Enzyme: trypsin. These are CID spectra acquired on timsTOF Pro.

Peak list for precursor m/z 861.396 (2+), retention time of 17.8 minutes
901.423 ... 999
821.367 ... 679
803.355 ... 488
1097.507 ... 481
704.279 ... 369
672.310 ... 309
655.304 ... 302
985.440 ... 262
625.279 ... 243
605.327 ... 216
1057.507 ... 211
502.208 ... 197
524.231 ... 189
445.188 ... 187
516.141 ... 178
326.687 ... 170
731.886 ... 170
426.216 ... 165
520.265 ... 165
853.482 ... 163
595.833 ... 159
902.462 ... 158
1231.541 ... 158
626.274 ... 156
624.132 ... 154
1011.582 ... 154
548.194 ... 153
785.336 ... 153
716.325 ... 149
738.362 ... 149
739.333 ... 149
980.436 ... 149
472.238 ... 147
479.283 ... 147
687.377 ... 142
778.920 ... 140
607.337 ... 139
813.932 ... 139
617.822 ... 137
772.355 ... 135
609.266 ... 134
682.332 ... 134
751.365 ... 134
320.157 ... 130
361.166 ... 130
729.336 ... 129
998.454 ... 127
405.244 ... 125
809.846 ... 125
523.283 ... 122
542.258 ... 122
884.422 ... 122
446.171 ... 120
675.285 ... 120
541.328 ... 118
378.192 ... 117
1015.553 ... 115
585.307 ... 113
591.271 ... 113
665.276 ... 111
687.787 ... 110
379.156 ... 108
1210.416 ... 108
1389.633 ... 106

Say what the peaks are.
y3 361.166, y4 524.231, y5 625.279, y6 738.362, y7 901.423, y9 1057.507, b4 445.188, b5 502.208, b6 665.276, b8 821.367, b10 1097.507, y12-17 1389.633, b7-18 704.279, b8-18 803.355, internal-YGV 320.157, internal-TYN 379.156

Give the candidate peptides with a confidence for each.
* TVDEGYGVYLTYNLD | almost certain